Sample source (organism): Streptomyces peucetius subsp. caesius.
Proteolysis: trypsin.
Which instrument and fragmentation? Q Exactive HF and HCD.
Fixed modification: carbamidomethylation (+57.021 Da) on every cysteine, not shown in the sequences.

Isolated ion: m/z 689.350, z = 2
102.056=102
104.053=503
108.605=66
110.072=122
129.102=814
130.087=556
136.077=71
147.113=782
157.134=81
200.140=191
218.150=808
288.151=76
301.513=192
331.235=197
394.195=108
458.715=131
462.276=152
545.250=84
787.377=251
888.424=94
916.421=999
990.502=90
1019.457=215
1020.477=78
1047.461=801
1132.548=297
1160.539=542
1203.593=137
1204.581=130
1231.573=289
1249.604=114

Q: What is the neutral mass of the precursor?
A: 1376.685 Da; that is (m/z − 1.00728) times 2.

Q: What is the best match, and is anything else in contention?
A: MREQLEEMLAK, probability 99%

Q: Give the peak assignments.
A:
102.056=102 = immonium E
104.053=503 = immonium M
108.605=66 = none
110.072=122 = none
129.102=814 = y1-H2O
130.087=556 = y1-NH3
136.077=71 = none
147.113=782 = y1
157.134=81 = none
200.140=191 = y2-H2O
218.150=808 = y2
288.151=76 = b2
301.513=192 = none
331.235=197 = y3
394.195=108 = b6^2
458.715=131 = b7^2
462.276=152 = y4
545.250=84 = b4
787.377=251 = b6
888.424=94 = a7
916.421=999 = b7
990.502=90 = none
1019.457=215 = none
1020.477=78 = none
1047.461=801 = b8
1132.548=297 = a9
1160.539=542 = b9
1203.593=137 = a10
1204.581=130 = none
1231.573=289 = b10
1249.604=114 = none

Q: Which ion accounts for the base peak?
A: Peak at m/z 916.421, assigned b7: the first 7 residues (MREQLEE), charge 1+.

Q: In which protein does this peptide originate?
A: ATP-dependent Clp protease proteolytic subunit (clpP, A0ABY6I8N9), residues 169 to 179.

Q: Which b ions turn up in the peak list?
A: b2, b4, b6, b7, b8, b9 and b10.